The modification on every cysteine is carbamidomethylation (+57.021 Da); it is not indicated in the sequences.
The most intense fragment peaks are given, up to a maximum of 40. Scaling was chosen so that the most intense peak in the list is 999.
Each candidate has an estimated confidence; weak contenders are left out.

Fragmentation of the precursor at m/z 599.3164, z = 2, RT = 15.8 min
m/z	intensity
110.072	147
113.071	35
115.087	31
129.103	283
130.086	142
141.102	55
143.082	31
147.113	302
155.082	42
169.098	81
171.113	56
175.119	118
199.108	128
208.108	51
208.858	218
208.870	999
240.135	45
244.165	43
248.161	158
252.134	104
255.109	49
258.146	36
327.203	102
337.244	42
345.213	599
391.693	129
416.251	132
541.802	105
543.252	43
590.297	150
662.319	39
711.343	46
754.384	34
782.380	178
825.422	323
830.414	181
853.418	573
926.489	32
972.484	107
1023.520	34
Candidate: DRSPSPAAAPTK, 99%
Molecular formula: C50H84N16O18 | Error: +2.8 ppm | Cleavages seen: 8 of 11 | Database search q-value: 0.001 | Observed mass: 1196.618 Da | Residues whose order the peaks leave open: S3-S5, P6-A7
Marked peaks:
y3: 345.213
b9: 853.418
a9: 825.422
y1: 147.113
y1-H2O: 129.103
b8: 782.380
y2: 248.161
y1-NH3: 130.086
y4: 416.251
b8^2+: 391.693
internal PT: 199.108
y11^2+: 541.802
y3-H2O: 327.203
internal PA: 169.098
internal PT-CO: 171.113
internal PA-CO: 141.102
b2-NH3: 255.109
b7: 711.343
internal PAA: 240.135
b5: 543.252
a8: 754.384
y10: 926.489
internal AA-CO: 115.087
internal AA: 143.082

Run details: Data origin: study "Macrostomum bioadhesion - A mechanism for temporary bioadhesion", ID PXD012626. This one is from Macrostomum lignano. The sample: strain: DV1; material: tail tissue; extract: deglycosylated. Proteins were subjected to digestion with trypsin. MS2 spectra: HCD, acquired on Q Exactive.